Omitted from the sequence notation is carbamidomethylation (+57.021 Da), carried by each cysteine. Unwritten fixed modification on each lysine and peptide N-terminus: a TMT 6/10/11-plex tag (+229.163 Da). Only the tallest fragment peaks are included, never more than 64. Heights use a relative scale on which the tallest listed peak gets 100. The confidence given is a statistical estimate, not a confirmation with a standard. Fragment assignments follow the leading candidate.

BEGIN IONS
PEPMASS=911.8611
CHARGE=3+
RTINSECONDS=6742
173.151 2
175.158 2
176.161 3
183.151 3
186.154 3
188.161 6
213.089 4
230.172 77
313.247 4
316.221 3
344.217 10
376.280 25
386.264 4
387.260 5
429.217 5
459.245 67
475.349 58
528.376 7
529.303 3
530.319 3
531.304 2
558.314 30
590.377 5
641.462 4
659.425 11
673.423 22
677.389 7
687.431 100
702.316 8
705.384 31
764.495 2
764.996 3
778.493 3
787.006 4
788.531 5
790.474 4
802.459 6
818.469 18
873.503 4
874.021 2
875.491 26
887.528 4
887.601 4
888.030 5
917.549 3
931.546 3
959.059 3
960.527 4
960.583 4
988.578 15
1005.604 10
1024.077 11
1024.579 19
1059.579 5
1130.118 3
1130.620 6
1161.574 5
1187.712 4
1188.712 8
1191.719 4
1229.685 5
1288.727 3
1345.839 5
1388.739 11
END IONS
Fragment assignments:
213.089 int DP
230.172 tag ion
316.221 a1
344.217 b1
376.280 y1
429.217 int PLW[Dioxidation]
459.245 b2
475.349 y2
528.376 int GLK
530.319 a3
558.314 b3
590.377 y3
641.462 int LGLK
673.423 b8^2+
677.389 a4
687.431 y4
702.316 int PLW[Dioxidation]SAD
705.384 b4
778.493 b10^2+
790.474 a5
802.459 y5
818.469 b5
873.503 y6
875.491 b6
887.528 b11^2+
888.030 b11^2+ 13C
960.527 y7
960.583 a7
988.578 b7
1024.077 b14^2+
1024.579 b14^2+ 13C
1130.118 b16^2+
1130.620 b16^2+ 13C
1161.574 y8-17
1345.839 b8
1388.739 y10
Ranking:
#1 NDVFLGLKPLW[Dioxidation]SADPDVK [very likely]
Modified residues: dioxidation on W11 | Formula: C118[13C]12H204N25[15N]3O35 | Precursor error: +9.4 ppm | Explained intensity: 84% | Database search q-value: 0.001 | Neutral mass: 2732.561 Da

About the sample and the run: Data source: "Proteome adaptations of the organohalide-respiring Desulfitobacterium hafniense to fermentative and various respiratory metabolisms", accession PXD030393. The sample was obtained from Desulfitobacterium hafniense DCB-2. Recorded for this sample: strain: DCB-2; material: cells; extract: OFF-Gel peptide fraction; fraction: 02. Protease for the digest: trypsin. Fragment spectra were generated by HCD and measured on Orbitrap Fusion Lumos.